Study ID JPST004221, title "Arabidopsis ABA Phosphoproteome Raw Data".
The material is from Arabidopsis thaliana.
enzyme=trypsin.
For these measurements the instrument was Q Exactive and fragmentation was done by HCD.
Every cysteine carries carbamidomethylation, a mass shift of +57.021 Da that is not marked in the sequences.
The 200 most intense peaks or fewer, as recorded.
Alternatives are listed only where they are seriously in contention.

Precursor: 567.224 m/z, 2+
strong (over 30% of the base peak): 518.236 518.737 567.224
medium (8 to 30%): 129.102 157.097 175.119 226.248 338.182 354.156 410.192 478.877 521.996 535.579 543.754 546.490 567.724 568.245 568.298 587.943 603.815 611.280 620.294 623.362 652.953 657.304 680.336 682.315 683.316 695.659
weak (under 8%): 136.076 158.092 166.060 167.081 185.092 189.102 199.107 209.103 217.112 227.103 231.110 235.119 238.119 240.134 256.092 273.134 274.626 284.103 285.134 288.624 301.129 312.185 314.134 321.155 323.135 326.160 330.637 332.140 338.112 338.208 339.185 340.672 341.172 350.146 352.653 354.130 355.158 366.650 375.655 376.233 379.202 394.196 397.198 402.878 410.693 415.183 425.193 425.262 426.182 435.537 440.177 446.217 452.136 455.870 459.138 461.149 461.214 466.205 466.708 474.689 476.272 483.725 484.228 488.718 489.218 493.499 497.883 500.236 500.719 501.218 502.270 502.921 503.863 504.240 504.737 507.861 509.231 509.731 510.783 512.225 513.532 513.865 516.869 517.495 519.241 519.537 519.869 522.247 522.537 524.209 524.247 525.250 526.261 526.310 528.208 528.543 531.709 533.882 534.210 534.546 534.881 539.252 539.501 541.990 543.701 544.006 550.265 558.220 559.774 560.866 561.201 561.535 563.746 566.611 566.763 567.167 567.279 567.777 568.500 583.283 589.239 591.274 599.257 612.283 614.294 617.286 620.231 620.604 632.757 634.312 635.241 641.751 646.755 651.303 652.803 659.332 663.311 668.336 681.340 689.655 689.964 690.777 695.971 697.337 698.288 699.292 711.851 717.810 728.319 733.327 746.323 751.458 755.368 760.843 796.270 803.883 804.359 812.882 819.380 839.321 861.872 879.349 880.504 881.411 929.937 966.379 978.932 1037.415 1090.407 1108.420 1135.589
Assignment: S[+79.9663]FHASGEYR
How sure: 0.99
PTMs: phosphorylation on S1
Formula: C46H65N14O18P
Intensity explained: 37%
Bond coverage: 7 of 8
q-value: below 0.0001
Annotation:
m/z 136.076: Imm-Y
m/z 158.092: y1-NH3
m/z 175.119: y1
m/z 321.155: y2-NH3
m/z 338.182: y2
m/z 339.185: y2 isotope
m/z 354.156: b3-H3PO4
m/z 355.158: b3-H3PO4 isotope
m/z 410.192: y7 2+
m/z 410.693: y7 2+ isotope
m/z 425.193: b4-H3PO4
m/z 452.136: b3
m/z 483.725: y8 2+
m/z 484.228: y8 2+ isotope
m/z 512.225: b5-H3PO4
m/z 518.236: precursor-H3PO4 2+
m/z 518.737: precursor-H3PO4 2+ isotope
m/z 519.241: precursor-H3PO4 2+ 2nd isotope
m/z 524.247: y4
m/z 525.250: y4 isotope
m/z 558.220: precursor-H2O 2+
m/z 567.224: precursor 2+
m/z 567.724: precursor 2+ isotope
m/z 611.280: y5
m/z 612.283: y5 isotope
m/z 682.315: y6
m/z 683.316: y6 isotope
m/z 698.288: b7-H3PO4
m/z 699.292: b7-H3PO4 isotope
m/z 796.270: b7
m/z 819.380: y7